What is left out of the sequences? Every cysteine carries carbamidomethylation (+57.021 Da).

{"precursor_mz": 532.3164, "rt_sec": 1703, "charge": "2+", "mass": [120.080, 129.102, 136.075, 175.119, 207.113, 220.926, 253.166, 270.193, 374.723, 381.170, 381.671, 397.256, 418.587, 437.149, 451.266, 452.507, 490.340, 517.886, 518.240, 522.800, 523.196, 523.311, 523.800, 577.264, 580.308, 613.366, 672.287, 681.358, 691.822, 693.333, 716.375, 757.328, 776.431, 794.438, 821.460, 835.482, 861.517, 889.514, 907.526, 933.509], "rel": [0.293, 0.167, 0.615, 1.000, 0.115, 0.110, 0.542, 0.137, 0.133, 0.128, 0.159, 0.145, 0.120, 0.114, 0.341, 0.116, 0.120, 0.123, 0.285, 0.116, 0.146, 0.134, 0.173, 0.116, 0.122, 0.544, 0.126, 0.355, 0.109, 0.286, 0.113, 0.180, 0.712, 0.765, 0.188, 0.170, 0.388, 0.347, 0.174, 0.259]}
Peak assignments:
mz,ion
136.075,imm. Y
175.119,y1+
253.166,b2-NH3+
270.193,b2+
451.266,y3+
523.311,p-H2O++
523.800,p-NH3++
580.308,y4+
613.366,b5+
681.358,y5+
776.431,b6+
794.438,y6+
861.517,a7+
889.514,b7+
933.509,y7-NH3+
Suggested sequence: IRITEYIR
Conf.: confident, 99%
PTMs: none; Chemical formula: C48H82N14O13; Explained intensity: 63%; Bonds covered: 6 of 7; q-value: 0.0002; Protein match: Hypothetical lipoprotein (Fjoh_0823, A5FLQ8); Taxon: Flavobacterium johnsoniae; Stretches of unproven order: I1-R2

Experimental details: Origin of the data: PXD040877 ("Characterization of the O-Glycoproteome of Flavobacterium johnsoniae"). Biological source: Flavobacterium johnsoniae UW101. Conditions of this sample: strain: UW101; extract: SDS-PAGE gel bands, trypsin digest. Proteins were digested with trypsin. Tandem mass spectra were obtained on Orbitrap Fusion Lumos.